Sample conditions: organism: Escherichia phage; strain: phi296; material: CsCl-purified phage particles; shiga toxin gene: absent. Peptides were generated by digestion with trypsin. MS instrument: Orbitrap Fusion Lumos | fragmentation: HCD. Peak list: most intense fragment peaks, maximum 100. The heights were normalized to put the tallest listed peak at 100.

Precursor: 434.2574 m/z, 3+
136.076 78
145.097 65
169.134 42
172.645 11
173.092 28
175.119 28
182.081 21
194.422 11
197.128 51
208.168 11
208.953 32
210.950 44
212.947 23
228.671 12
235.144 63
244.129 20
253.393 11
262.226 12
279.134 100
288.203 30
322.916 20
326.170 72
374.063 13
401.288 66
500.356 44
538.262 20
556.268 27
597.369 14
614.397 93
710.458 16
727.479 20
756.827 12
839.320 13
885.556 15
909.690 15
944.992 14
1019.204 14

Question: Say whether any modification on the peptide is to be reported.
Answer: No modifications to list.

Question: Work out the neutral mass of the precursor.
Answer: M = (m/z − 1.00728) × 3 = 1299.750 Da.

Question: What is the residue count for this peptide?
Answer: The peptide has 13 residues.

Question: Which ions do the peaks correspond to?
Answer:
| m/z | ion |
|---|---|
| 145.097 | a2 |
| 173.092 | b2 |
| 175.119 | y1 |
| 244.129 | b3 |
| 288.203 | y2 |
| 401.288 | y3 |
| 500.356 | y4 |
| 556.268 | b7-H2O |
| 597.369 | y5-NH3 |
| 614.397 | y5 |
| 710.458 | y6-NH3 |
| 727.479 | y6 |
| 885.556 | y8 |

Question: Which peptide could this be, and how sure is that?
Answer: TAAATGTLNVLLR (confidence 0.99)

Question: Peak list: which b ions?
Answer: b2 and b3.

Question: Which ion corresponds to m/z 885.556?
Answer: The ion at m/z 885.556 is y8, corresponding to the last 8 residues (GTLNVLLR), charge 1+.

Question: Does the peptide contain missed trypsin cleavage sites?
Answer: Missed cleavages: none.

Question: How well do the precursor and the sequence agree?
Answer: By calculation the m/z is 434.2576, which means an error of -0.5 ppm.